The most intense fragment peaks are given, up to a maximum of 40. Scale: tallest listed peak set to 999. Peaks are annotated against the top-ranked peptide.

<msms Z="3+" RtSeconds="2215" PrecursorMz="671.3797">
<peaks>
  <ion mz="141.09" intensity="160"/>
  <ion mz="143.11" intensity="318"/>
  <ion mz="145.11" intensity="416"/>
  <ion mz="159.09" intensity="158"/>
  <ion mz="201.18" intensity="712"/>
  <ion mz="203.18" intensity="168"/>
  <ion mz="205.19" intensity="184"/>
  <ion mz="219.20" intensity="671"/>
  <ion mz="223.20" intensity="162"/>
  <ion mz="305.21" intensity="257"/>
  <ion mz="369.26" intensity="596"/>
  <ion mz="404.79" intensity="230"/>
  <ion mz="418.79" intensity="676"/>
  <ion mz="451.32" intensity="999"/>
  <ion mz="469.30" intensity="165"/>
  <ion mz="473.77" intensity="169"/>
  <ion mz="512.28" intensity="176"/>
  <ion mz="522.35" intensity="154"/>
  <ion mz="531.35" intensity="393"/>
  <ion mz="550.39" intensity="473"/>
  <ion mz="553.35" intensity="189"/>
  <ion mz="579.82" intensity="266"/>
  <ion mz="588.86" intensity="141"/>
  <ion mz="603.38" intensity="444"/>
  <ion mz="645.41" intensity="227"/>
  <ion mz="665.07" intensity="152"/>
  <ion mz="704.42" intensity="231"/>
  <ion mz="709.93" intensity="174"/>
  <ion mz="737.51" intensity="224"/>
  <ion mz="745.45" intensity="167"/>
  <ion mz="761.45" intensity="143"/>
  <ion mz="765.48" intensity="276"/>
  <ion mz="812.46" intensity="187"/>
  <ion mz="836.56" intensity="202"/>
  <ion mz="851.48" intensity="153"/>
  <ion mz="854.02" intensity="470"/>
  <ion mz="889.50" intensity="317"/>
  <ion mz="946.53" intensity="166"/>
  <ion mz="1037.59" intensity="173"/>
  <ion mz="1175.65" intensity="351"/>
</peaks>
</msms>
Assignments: [(451.32, "y1+ +K[+304.2054]"), (550.39, "y2+ +V"), (765.48, "y4+ +SQ"), (603.38, "b4+"), (704.42, "b5+ +T"), (761.45, "b6+ +G"), (889.50, "b7+ +Q"), (946.53, "b8+ +G"), (305.21, "intact tag")]
Top hit: [+304.2054]-GGLATGQGTEASQVK[+304.2054] (confident, 99%)
Calculated monoisotopic mass: 2011.1159 Da
Explained intensity: 28%
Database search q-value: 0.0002
Protein match: Alanine--tRNA ligase (LLUT_LOCUS30385, A0AAV1Y6B1)
Measured neutral mass: 2011.117 Da
Order taken from the database: G1-A4, T9-A11, S12-Q13

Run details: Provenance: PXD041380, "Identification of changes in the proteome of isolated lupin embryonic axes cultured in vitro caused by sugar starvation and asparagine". Organisms in this study: Lupinus albus and Lupinus mutabilis. Conditions of this sample: material: embryonic axes; time: 96 h in vitro culture; medium: Heller medium. The protease used was trypsin. Acquisition instrument: Q Exactive.